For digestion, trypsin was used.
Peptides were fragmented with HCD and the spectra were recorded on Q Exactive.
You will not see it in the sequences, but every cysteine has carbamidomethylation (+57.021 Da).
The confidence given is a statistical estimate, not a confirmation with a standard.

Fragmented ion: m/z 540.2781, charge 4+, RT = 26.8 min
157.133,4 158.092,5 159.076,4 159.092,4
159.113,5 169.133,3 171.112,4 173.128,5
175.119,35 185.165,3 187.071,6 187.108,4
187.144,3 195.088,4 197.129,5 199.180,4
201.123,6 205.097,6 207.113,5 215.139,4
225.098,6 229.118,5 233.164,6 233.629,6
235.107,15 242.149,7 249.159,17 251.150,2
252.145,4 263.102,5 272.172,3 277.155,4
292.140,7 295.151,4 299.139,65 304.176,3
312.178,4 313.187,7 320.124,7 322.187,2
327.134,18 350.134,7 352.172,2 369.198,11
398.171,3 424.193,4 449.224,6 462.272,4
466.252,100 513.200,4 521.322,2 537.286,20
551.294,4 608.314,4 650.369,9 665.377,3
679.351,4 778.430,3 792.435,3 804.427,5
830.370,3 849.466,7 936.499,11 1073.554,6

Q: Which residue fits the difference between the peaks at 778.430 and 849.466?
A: Gap of 71.036 observed, consistent with residue mass 71.037 for alanine (A).

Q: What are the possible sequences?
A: YYADFGLAAIHSAQLAPGHR
Assignment confidence: 99%
Alternative assignments: n/a

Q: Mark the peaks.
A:
y1-NH3 158.092
internal SA 159.076
internal GL 171.112
y1 175.119
internal AD 187.071
internal GH 195.088
internal FG 205.097
internal YA-CO 207.113
internal HS 225.098
y4^2 233.629
internal YA 235.107
internal QL 242.149
internal IH 251.150
internal DF 263.102
internal PGH 292.140
y2-NH3 295.151
a2 299.139
y2 312.178
internal AQL 313.187
internal DFG 320.124
internal AIH 322.187
b2 327.134
internal YAD 350.134
y3-NH3 352.172
y3 369.198
b3 398.171
internal HSAQ 424.193
y4-NH3 449.224
y4 466.252
b4 513.200
y5 537.286
y6 650.369
y7 778.430
b7 830.370
y8 849.466
y9 936.499
y10 1073.554

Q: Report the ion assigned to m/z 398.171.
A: The peak at m/z 398.171 is b3: the first 3 residues (YYA), charge 1+.

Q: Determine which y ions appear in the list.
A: y1, y2, y3, y4, y5, y6, y7, y8, y9 and y10.

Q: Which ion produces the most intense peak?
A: Identity of m/z 466.252: y4 - the last 4 residues (PGHR), charge 1+.

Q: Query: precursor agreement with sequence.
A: The calculated m/z equals 540.2762; accordingly, the error equals +3.6 ppm.